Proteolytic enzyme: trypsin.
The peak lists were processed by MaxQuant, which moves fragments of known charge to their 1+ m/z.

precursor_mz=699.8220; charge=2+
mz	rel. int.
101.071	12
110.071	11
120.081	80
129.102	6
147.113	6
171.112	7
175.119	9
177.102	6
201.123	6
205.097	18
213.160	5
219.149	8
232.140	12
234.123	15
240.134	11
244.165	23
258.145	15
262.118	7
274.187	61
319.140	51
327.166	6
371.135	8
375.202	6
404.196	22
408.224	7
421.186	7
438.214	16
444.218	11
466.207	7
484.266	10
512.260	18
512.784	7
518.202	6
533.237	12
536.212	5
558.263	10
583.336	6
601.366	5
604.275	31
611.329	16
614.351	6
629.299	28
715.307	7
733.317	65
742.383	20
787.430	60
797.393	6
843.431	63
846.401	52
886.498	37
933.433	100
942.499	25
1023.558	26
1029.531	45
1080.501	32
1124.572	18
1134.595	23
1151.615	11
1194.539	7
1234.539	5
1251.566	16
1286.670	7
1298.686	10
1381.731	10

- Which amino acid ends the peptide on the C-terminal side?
  Residue: lysine (K).

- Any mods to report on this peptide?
  Yes; carbamidomethylation on C10.

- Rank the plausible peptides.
  FGNFSIEAEC(+57.02)PK
Confidence in the match: 99%
Next best: none close

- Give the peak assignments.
  y1 (147.113) | y2 (244.165) | y3 (404.196) | y4 (533.237) | y5 (604.275) | y6 (733.317) | y7 (846.401) | y8 (933.433) | y9 (1080.501) | y10 (1194.539) | y11 (1251.566) | b2 (205.097) | b3 (319.140) | b4 (466.207) | y1-H2O (129.102) | y6-H2O (715.307) | b5-NH3 (536.212) | a2 (177.102) | a4 (438.214) | internal-SI (201.123) | internal-NF-CO (234.123) | internal-NF (262.118) | immonium F (120.081)

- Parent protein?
  glutathione transferase (LOC104227477, A0A1U7WL63, Nicotiana sylvestris), residues 170 to 181; it is shared, with other genes numbering 7.

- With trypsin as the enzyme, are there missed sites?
  Count: 0.

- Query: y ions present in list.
  y1, y2, y3, y4, y5, y6, y7, y8, y9, y10 and y11.

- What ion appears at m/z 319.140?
  The signal at m/z 319.140 is annotated b3: the first 3 residues (FGN), charge 1+.